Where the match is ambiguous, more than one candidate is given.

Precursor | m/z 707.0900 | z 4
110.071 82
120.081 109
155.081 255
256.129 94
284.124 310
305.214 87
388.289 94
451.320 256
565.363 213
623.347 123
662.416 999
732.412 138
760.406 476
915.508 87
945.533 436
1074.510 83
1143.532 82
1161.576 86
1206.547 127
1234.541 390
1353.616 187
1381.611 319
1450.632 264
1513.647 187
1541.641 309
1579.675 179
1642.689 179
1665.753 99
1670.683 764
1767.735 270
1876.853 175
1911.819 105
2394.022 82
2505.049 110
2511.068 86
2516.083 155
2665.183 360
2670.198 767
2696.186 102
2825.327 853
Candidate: [+304.2071]-GFNHPC[+57.0215]GC[+57.0215]FC[+57.0215]EPLPGEPNK[+304.2071]
Est. probability: 0.99
Mods: a TMTpro tag on the N-terminus, carbamidomethylation on C6, carbamidomethylation on C8, carbamidomethylation on C10 and a TMTpro tag on K19
Molecular formula: C111[13C]14H187N29[15N]4O35S3
Calculated mass: 2824.3381 Da
Precursor mass error: -2.5 ppm
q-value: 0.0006
From protein: StAR-related lipid transfer domain containing 5 (Stard5, A0ABK0LUE0)
Location: 159-177
Taxon: Rattus norvegicus
Precursor neutral mass: 2824.331 Da
Interpreted peaks:
451.320 → y1
565.363 → y2
662.416 → y3
945.533 → y6
623.347 → b3
760.406 → b4
1074.510 → b7
1234.541 → b8
1381.611 → b9
1541.641 → b10
1670.683 → b11
1767.735 → b12
732.412 → a4
1206.547 → a8
1353.616 → a9
1513.647 → a10
1642.689 → a11
155.081 → PG internal
284.124 → PGE internal
110.071 → Imm-H
120.081 → Imm-F
305.214 → tag ion

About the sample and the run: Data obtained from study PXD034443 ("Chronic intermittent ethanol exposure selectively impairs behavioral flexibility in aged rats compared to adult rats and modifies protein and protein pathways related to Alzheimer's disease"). The sample under study is from Rattus norvegicus. The peptides come from proteins digested with trypsin. MS used: Q Exactive HF.